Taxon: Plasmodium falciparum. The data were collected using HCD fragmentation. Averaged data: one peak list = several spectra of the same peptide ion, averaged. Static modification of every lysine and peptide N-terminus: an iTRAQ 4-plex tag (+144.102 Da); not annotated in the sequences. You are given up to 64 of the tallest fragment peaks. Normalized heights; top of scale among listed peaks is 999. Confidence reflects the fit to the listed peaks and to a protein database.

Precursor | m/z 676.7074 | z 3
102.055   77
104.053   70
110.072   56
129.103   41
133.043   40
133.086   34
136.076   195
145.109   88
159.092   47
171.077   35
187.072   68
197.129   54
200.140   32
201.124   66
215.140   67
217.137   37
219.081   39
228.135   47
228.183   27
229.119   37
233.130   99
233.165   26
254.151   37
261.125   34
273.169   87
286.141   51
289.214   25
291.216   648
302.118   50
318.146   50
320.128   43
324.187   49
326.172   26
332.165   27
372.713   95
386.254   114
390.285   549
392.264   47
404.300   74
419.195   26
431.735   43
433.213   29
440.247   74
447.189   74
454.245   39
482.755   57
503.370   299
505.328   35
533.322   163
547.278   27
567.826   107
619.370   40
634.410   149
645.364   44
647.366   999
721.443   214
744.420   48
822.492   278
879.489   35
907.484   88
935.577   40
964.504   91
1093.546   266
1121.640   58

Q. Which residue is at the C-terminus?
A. Lysine, written K.

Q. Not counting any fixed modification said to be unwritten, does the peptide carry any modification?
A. No.

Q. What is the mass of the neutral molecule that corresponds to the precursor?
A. Computed: 2027.100 Da. Method: (m/z − 1.00728) × 3.

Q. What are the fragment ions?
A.
- 291.216: y1
- 390.285: y2
- 503.370: y3
- 634.410: y4
- 721.443: y5
- 822.492: y6
- 935.577: y7
- 1121.640: y9
- 273.169: b1
- 386.254: b2
- 533.322: b3
- 647.366: b4
- 744.420: b5
- 907.484: b6
- 964.504: b7
- 1093.546: b8
- 505.328: a3
- 619.370: a4
- 879.489: a6
- 187.072: int(GE)
- 197.129: int(IT-H2O)
- 215.140: int(IT)
- 219.081: int(SM)
- 233.130: int(PY-CO)
- 261.125: int(PY)
- 302.118: int(TSM-H2O)
- 318.146: int(PYG)
- 320.128: int(TSM)
- 332.165: int(SMI)
- 433.213: int(ITSM)
- 447.189: int(PYGE)
- 102.055: E immonium
- 104.053: M immonium
- 136.076: Y immonium
- 145.109: intact tag

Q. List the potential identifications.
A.
1. QLFNPYGEITSMIVK (prob. 99%)

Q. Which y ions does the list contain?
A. y1, y2, y3, y4, y5, y6, y7 and y9.

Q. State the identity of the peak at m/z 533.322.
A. Ion: b3. m/z: 533.322. Corresponds to the first 3 residues (QLF), charge 1+.

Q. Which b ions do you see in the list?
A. b1, b2, b3, b4, b5, b6, b7 and b8.